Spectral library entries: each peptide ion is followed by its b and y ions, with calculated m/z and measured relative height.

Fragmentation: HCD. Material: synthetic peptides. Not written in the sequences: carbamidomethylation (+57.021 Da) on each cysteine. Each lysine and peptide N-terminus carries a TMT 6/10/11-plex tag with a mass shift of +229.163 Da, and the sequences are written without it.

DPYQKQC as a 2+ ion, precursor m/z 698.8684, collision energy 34
179.048:20.0 y1
307.107:1.0 y2
345.197:100.0 b1
442.250:4.0 b2
526.773:6.0 y6^2+
545.818:14.0 b5^2+
605.313:7.0 b3
609.848:18.0 b6^2+
664.365:12.0 y3
733.372:9.0 b4
792.424:10.0 y4
955.487:2.0 y5
1052.540:45.0 y6

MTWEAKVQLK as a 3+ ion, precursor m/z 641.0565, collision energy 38
361.211:76.0 b1
376.276:100.0 y1
462.258:46.0 b2
489.360:53.0 y2
537.376:26.0 y5^2+
572.895:85.0 y6^2+
603.341:78.0 b6^2+
617.418:65.0 y3
637.416:37.0 y7^2+
648.338:19.0 b3
652.875:45.0 b7^2+
716.487:44.0 y4
716.905:51.0 b8^2+
730.456:42.0 y8^2+
773.447:25.0 b9^2+
777.380:44.0 b4
780.979:71.0 y9^2+
848.417:17.0 b5
1144.782:4.0 y6
1304.744:3.0 b7

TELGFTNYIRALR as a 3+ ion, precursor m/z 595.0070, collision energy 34
175.119:100.0 y1
258.174:3.0 y4^2+
288.203:7.0 y2
314.716:6.0 y5^2+
331.218:15.0 b1
359.240:24.0 y3
396.248:6.0 y6^2+
453.269:5.0 y7^2+
460.260:40.0 b2
503.793:12.0 y8^2+
515.341:2.0 y4
573.345:25.0 b3
577.327:7.0 y9^2+
605.838:16.0 y10^2+
628.425:2.0 y5
630.366:83.0 b4
662.380:34.0 y11^2+
712.890:15.0 b10^2+
726.902:17.0 y12^2+
748.409:18.0 b11^2+
777.434:49.0 b5
804.951:42.0 b12^2+
878.482:9.0 b6
905.532:2.0 y7
992.525:12.0 b7
1155.588:3.0 b8